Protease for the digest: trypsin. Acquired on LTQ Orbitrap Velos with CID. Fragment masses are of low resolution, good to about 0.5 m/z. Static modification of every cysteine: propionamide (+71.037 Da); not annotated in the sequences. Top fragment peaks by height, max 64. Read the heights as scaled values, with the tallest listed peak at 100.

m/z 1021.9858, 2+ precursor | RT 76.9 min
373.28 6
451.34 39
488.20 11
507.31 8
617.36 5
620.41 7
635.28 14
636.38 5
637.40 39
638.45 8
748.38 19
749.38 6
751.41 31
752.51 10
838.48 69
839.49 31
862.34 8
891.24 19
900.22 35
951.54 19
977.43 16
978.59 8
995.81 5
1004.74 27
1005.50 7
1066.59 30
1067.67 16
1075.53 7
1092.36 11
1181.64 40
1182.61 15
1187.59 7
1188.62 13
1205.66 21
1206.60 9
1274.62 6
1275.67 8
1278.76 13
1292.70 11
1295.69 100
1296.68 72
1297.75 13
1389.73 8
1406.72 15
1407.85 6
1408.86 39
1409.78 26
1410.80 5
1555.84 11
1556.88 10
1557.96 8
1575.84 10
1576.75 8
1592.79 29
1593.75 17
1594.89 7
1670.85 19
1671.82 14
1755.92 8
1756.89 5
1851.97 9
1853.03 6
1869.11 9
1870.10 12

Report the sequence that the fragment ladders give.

Precursor at m/z 1021.9858 and 2+, hence neutral mass 2041.957 Da.

From a start of water plus a proton (19.018), the y ions read from the C-terminal end:
y? 451.34: +432.32 = an unresolved gap
y? 637.40: +186.06 = W
y? 751.41: +114.01 = N
y? 838.48: +87.07 = S
y? 951.54: +113.06 = L/I
y? 1066.59: +115.05 = D
y? 1181.64: +115.05 = D
y? 1295.69: +114.05 = N
y? 1408.86: +113.17 = L/I
y? 1555.84: +146.98 = F
y? 1670.85: +115.01 = D
Taking the last y ion from MH+ leaves 372.11 = maybe W + W

b fragments, read from the N-terminus, starting with one proton (1.007):
b? 373.28: +372.27 = maybe W + W
b? 488.20: +114.92 = D
b? 635.28: +147.08 = F
b? 748.38: +113.10 = L/I
b? 862.34: +113.96 = N
b? 977.43: +115.09 = D
b? 1205.66: +228.23 = tentatively D + L/I, or E + V, or M + P, or N + N, order unknown
b? 1292.70: +87.04 = S
b? 1406.72: +114.02 = N
b? 1592.79: +186.07 = W
b? 1755.92: +163.13 = Y
Step from the last b ion to MH+ less water: 269.03 = tentatively L/I + R, order unknown

That gives [gap 372.27]DFLNDDLSNWY[gap 269.03]; these steps do not settle the rest. Mass does not tell L from I, so L stands for either.

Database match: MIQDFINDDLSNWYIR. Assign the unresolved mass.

- MIQ: calculated 372.183, observed 372.27
- IR: calculated 269.185, observed 269.03
Its calculated mass is 2041.957 Da, and the precursor gives 2041.957.

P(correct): 99%
Ions assigned:
373.28  b3
451.34  y3
488.20  b4
617.36  b5-H2O
620.41  y4-NH3
635.28  b5
636.38  b5 M+1
637.40  y4
638.45  y4 M+1
748.38  b6
749.38  b6 M+1
751.41  y5
752.51  y5 M+1
838.48  y6
839.49  y6 M+1
862.34  b7
900.22  y14++
951.54  y7
977.43  b8
978.59  b8 M+1
1066.59  y8
1067.67  y8 M+1
1075.53  b9-NH3
1181.64  y9
1182.61  y9 M+1
1187.59  b10-H2O
1188.62  b10-NH3
1205.66  b10
1206.60  b10 M+1
1274.62  b11-H2O
1275.67  b11-NH3
1292.70  b11
1295.69  y10
1296.68  y10 M+1
1389.73  b12-NH3
1406.72  b12
1407.85  b12 M+1
1408.86  y11
1409.78  y11 M+1
1555.84  y12
1556.88  y12 M+1
1575.84  b13-NH3
1576.75  b13-NH3 M+1
1592.79  b13
1593.75  b13 M+1
1670.85  y13
1671.82  y13 M+1
1755.92  b14
1756.89  b14 M+1
1851.97  b15-NH3
1853.03  b15-NH3 M+1